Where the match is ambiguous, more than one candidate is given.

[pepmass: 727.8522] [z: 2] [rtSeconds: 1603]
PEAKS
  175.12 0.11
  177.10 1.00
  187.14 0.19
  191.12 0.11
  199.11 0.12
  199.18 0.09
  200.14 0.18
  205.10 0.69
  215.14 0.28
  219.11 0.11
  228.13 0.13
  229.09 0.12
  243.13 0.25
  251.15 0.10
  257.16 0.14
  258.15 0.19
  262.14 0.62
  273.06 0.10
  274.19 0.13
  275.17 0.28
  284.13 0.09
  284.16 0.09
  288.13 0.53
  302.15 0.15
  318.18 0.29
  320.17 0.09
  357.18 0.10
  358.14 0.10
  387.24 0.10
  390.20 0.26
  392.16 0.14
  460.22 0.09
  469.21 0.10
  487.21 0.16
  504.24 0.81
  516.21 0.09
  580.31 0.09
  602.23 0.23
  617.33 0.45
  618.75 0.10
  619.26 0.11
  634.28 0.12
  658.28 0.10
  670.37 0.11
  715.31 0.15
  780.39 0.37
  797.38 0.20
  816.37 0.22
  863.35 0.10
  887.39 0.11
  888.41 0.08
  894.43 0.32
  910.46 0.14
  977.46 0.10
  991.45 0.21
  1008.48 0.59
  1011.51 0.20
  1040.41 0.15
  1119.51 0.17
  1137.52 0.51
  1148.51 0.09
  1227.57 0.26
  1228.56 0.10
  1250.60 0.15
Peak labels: y2 +QK (275.17); y3 +D (390.20); y4 +N (504.24); y5 +I (617.33); y6 +Y (780.39); y7 +N (894.43); y8 +N (1008.48); y9 +E (1137.52); y10 +L (1250.60); b2 +GF (205.10); b3 +L (318.18); y2-H2O (257.16); y2-NH3 (258.15); y4-NH3 (487.21); y8-NH3 (991.45); y9-H2O (1119.51); b6-NH3 (658.28); a2 (177.10); internal IN-CO (200.14); internal LE-CO (215.14); internal IN (228.13); internal NN (229.09); internal LE (243.13); internal LEN (357.18); internal ENN (358.14); internal NNY (392.16)
Shortlist:
1. GFLENNYINDQK (confidence 0.99)
Modifications: none; Molecular formula: C64H95N17O22; Precursor error: +4.2 ppm; Explained intensity: 58%; Backbone bonds with an ion: 9 of 11

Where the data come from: The sample: organism: Plasmodium falciparum; strain: NF54; extract: streptavidin pull-down of biotinylated proteins; method: nanoLC-MS/MS Orbitrap Exploris 480 DDA positive mode. The protease here was trypsin. The fragmentation method was HCD.